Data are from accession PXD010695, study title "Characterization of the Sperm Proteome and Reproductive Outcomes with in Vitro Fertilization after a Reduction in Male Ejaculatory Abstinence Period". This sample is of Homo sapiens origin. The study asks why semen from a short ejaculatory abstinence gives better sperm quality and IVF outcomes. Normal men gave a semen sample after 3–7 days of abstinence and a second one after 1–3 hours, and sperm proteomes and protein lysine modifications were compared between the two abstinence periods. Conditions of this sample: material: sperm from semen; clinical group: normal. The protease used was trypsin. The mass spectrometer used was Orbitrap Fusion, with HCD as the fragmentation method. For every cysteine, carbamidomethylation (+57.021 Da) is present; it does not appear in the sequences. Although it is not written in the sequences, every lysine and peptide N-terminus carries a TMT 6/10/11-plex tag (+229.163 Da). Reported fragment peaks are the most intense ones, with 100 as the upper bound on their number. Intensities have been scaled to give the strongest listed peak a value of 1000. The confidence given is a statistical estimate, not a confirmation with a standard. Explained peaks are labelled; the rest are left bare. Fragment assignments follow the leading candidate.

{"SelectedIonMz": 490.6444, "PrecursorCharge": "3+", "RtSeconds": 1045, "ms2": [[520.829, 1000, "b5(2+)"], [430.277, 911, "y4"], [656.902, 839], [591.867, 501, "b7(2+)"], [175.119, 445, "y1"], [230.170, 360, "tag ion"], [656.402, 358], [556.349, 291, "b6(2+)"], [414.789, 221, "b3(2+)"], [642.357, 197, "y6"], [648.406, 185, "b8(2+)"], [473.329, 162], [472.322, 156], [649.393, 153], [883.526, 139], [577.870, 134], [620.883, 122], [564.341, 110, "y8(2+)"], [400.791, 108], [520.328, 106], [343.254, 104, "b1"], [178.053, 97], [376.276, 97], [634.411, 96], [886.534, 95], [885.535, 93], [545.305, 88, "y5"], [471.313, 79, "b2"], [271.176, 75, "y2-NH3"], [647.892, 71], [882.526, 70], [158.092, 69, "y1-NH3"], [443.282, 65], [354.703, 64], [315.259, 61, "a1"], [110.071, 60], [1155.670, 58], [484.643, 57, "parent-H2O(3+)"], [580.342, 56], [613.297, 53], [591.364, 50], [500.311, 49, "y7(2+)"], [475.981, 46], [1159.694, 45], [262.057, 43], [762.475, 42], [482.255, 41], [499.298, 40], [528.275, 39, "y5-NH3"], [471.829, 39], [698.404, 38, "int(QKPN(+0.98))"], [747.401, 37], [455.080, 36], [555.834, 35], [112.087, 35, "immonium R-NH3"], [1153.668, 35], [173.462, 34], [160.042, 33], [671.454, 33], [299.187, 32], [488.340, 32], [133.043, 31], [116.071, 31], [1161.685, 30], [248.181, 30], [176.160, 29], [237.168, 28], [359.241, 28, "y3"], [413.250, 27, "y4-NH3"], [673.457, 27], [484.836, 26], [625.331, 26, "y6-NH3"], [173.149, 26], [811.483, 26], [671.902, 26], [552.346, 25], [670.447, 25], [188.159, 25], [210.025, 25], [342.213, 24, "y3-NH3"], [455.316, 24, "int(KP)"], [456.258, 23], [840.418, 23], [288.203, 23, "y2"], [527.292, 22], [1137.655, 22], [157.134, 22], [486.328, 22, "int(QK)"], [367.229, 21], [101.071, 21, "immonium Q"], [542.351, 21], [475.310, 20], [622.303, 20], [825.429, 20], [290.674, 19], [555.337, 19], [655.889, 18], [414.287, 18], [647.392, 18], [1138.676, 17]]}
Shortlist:
1) LQKPN(+0.98)AAIR | 99%
Modifications: deamidation on N5
Elemental formula: C60[13C]8H118N16[15N]2O17
Error: -1.2 ppm
Precursor neutral mass: 1468.911 Da